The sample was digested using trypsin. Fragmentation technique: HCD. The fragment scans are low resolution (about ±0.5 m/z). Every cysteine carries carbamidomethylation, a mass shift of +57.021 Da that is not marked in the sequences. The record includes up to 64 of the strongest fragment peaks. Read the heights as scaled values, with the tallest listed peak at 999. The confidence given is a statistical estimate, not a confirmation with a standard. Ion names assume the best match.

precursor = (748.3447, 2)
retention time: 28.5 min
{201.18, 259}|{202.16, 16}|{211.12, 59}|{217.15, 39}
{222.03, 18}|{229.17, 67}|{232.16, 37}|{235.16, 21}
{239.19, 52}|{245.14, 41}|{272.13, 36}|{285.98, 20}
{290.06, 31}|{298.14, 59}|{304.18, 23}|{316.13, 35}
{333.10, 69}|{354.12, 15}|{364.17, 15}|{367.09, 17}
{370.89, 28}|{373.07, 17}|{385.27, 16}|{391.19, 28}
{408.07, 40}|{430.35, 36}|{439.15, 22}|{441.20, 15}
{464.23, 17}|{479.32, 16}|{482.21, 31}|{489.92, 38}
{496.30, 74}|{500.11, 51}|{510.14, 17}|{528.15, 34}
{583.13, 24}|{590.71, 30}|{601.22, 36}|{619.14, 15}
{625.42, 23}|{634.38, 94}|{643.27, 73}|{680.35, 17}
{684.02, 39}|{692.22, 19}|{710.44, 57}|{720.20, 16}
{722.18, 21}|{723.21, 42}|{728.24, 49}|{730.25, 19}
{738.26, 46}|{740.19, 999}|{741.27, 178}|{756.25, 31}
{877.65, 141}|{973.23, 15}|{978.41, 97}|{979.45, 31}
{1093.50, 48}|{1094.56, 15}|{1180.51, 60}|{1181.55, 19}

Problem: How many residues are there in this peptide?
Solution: Its length is 13 residues.

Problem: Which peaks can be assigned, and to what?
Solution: 201.18 = a2 | 211.12 = b2-H2O | 229.17 = b2 | 232.16 = y2 | 298.14 = b3-H2O | 333.10 = y3 | 370.89 = y6 2+ | 439.15 = y7 2+ | 496.30 = y4 | 500.11 = b5-H2O | 590.71 = y10 2+ | 601.22 = b6-H2O | 634.38 = y11 2+ | 643.27 = y5 | 684.02 = y12 2+ | 728.24 = a7 | 738.26 = b7-H2O | 740.19 = y6 | 741.27 = y6 isotope | 756.25 = b7 | 877.65 = y7 | 978.41 = y8 | 979.45 = y8 isotope | 1093.50 = y9 | 1094.56 = y9 isotope | 1180.51 = y10 | 1181.55 = y10 isotope

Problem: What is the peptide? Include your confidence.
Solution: EVSSDTHPFYTGR
Match confidence: high, 99%